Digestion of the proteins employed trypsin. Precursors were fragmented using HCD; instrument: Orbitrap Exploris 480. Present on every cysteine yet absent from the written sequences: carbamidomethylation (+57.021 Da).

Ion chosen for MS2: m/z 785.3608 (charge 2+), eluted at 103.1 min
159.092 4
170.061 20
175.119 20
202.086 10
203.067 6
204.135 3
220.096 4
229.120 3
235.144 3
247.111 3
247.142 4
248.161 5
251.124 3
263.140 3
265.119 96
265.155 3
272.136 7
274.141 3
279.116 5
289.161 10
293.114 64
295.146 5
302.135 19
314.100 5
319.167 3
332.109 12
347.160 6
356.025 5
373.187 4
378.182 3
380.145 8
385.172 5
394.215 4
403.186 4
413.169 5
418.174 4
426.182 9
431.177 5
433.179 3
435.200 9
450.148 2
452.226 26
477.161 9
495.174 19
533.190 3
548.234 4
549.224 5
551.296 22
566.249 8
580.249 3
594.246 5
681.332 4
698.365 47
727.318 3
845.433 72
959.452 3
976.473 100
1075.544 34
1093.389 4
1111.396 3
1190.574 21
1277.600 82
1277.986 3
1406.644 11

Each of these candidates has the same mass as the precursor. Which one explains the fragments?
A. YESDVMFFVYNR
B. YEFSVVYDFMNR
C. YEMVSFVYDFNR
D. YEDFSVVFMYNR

YESDVMFFVYNR, candidate A. Matched b and y ions per candidate: 15 for A, 5 for B, 5 for C and 6 for D.

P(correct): 90%
Labelled peaks:
ion	m/z
y1	175.119
y2	289.161
y3	452.226
y4	551.296
y5	698.365
y6	845.433
y7	976.473
y8	1075.544
y9	1190.574
y10	1277.600
y11	1406.644
b2	293.114
b3	380.145
b4	495.174
b5	594.246
y2-17	272.136
y3-17	435.200
y5-17	681.332
y7-17	959.452
b4-18	477.161
a2	265.119
a5	566.249
internal-SD	203.067
internal-VY-28	235.144
internal-FV	247.142
internal-MF-28	251.124
internal-VY	263.140
internal-MF	279.116
internal-FF	295.146
internal-SDV	302.135
internal-ESD-18	314.100
internal-ESD	332.109
internal-FFV	394.215
internal-MFF	426.182
internal-ESDV	431.177
internal-SDVM	433.179